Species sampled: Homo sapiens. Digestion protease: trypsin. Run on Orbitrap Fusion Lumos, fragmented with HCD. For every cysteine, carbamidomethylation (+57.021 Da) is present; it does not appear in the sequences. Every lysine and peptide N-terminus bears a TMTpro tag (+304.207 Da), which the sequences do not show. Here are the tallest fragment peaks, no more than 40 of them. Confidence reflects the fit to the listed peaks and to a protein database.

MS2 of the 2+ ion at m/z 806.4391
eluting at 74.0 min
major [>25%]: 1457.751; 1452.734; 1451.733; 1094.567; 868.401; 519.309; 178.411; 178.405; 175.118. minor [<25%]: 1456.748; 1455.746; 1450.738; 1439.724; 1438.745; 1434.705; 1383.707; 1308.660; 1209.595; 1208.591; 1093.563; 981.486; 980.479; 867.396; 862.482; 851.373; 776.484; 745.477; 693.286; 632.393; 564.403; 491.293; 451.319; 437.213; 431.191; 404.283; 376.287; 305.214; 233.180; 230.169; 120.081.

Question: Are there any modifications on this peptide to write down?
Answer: Nope.

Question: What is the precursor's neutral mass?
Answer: (m/z − 1.00728) × 2 = 1610.864 Da.

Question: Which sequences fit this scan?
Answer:
1) VDIIPGFEFDR (secure, 99%)

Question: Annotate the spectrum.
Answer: y1 at 175.118, b2 at 519.309, b3 at 632.393, b4 at 745.477, y7 at 867.396, y9 at 1093.563, intact tag at 305.214, b1 at 404.283, F immonium at 120.081, a1 at 376.287, y10 at 1208.591, int(PGFE) at 431.191, int(PGFEFD) at 693.286, y8 at 980.479, y3 at 437.213

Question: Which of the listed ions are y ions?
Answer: y1, y3, y7, y8, y9 and y10.

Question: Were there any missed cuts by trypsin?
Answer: Count: 0.

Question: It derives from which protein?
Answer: Aminopeptidase B (RNPEP, Q9H4A4), residues 471 to 481.